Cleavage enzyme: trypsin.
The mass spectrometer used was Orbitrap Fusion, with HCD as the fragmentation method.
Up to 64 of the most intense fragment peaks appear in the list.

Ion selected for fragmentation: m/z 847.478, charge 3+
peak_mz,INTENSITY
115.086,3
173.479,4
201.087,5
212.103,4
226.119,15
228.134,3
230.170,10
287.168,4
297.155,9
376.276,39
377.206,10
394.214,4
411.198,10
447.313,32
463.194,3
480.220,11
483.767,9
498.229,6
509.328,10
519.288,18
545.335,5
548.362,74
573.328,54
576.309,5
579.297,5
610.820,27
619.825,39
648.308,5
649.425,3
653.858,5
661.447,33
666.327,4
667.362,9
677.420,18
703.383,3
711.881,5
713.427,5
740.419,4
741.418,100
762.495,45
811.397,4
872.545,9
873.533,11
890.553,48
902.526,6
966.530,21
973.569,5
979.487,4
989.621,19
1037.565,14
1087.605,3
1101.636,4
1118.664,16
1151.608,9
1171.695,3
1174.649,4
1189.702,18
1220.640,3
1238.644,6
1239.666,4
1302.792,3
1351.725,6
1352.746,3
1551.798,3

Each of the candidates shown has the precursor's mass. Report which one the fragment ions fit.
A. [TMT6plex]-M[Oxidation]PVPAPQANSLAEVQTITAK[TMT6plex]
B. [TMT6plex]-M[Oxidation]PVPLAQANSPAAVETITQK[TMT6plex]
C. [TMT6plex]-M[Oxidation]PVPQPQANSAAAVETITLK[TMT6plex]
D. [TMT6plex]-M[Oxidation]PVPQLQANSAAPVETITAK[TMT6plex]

Selected: A, [TMT6plex]-M[Oxidation]PVPAPQANSLAEVQTITAK[TMT6plex].

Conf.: 0.99
Ions assigned: internal-AE = 201.087, internal-PQ = 226.119, internal-VQ = 228.134, whole tag = 230.170, internal-APQ = 297.155, y1 = 376.276, b1 = 377.206, internal-PQAN = 411.198, y2 = 447.313, internal-PQANS = 498.229, b3-64 = 509.328, a3 = 545.335, y3 = 548.362, b3 = 573.328, y4 = 661.447, b5-64 = 677.420, a5 = 713.427, b5 = 741.418, y5 = 762.495, y6-18 = 872.545, y6-17 = 873.533, y6 = 890.553, b7-64 = 902.526, b7 = 966.530, b8-64 = 973.569, y7 = 989.621, b8 = 1037.565, b9-64 = 1087.605, y8-17 = 1101.636, y8 = 1118.664, b9 = 1151.608, y9-18 = 1171.695, b10-64 = 1174.649, y9 = 1189.702, b10-18 = 1220.640, b10 = 1238.644, y10 = 1302.792, b11 = 1351.725, b13 = 1551.798